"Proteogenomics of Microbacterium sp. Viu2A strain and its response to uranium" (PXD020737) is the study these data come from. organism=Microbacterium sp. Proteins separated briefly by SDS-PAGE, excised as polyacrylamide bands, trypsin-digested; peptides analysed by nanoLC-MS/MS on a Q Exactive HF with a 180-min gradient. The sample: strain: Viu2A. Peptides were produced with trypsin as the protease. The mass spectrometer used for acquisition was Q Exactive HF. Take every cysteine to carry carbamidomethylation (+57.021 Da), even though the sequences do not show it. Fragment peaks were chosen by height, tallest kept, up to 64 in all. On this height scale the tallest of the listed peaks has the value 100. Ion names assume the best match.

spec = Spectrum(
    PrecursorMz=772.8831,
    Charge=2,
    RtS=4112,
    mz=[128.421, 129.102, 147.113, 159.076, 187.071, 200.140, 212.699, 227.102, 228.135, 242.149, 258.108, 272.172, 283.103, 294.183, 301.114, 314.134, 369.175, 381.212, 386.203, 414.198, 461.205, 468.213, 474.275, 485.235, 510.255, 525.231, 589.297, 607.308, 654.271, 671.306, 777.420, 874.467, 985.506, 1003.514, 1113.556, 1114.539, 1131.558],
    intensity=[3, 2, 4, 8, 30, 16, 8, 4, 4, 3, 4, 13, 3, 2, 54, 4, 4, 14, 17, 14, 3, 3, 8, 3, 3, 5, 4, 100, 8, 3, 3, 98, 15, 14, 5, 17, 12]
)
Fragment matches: y1 +K = 147.113, y2 +F = 294.183, y3 +S = 381.212, y4 +E = 510.255, y5 +P = 607.308, y7 +GI = 777.420, y8 +P = 874.467, y9 +E = 1003.514, y10 +Q = 1131.558, b2 +GE = 187.071, b3 +N = 301.114, b4 +I = 414.198, y1-H2O = 129.102, y5-H2O = 589.297, y9-H2O = 985.506, y10-H2O = 1113.556, y10-NH3 = 1114.539, b3-H2O = 283.103, b5-NH3 = 525.231, b6-NH3 = 654.271, a2 = 159.076, a4 = 386.203, int(NI-CO) = 200.140, int(EP) = 227.102, int(NI) = 228.135, int(IQ) = 242.149, int(QE) = 258.108, int(PES) = 314.134, int(PESF) = 461.205, int(ENIQ) = 485.235
Putative peptide: GENIQEPGIPESFK
Match confidence: 0.99
Theoretical neutral mass: 1543.7518 Da | Precursor error: -0.1 ppm | Share of listed intensity explained: 92% | Residues whose order the peaks leave open: G1-E2, G8-I9